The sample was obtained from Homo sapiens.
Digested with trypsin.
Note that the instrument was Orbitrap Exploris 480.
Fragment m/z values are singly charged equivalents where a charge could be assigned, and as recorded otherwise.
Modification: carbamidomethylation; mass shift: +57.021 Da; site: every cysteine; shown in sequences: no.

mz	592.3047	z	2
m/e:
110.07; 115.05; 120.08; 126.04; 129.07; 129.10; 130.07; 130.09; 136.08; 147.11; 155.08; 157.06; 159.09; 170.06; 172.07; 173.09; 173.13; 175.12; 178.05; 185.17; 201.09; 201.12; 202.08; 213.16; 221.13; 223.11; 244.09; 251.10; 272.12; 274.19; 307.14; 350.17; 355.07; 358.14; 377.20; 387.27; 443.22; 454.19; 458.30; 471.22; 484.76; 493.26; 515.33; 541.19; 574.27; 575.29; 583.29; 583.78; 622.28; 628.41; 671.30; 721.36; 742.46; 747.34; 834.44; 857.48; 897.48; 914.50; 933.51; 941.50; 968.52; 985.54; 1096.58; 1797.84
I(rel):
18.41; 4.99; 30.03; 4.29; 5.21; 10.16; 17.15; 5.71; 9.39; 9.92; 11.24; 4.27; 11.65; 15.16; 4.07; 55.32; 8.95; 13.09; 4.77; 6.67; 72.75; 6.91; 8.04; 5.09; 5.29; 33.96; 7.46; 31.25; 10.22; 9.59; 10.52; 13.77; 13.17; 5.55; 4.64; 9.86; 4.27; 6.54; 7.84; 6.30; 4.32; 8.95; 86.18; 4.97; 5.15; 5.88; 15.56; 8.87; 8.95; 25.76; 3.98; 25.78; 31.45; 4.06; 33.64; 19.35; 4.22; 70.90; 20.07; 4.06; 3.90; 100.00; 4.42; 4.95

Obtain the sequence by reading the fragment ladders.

Precursor m/z = 592.3047, charge = 2+, neutral mass = 1182.595 Da.

The y ions, taken from the C-terminus, build up from water plus a proton (19.018):
y1 147.11: +128.09 = K
y2 307.14: +160.03 = C(+57.02)
y 622.28: +315.14 = a gap, perhaps E + W
y 721.36: +99.08 = V
y 834.44: +113.08 = L/I
y 933.51: +99.07 = V
y 1096.58: +163.07 = Y
Last y ion to MH+: 87.02 = S

Take a proton (1.007) as the start and read the b series from the N-terminus:
b2 251.10: +250.09 = a gap, perhaps S + Y
b3 350.17: +99.07 = V

Result: SYVLV(315.14 Da)CK, incomplete where a mass is shown. Mass does not tell L from I, so L stands for either.

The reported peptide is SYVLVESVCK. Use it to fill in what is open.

315.14: ESV, 315.143 by calculation
The peptide's calculated mass is 1182.595 Da.

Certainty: almost certain
Peak assignments: 223.11 = a2; 834.44 = y7; 251.10 = b2; 721.36 = y6; 933.51 = y8; 583.29 = precursor-H2O^2; 350.17 = b3; 307.14 = y2; 129.10 = y1-H2O; 147.11 = y1; 136.08 = imm Y; 622.28 = y5; 130.09 = y1-NH3; 1096.58 = y9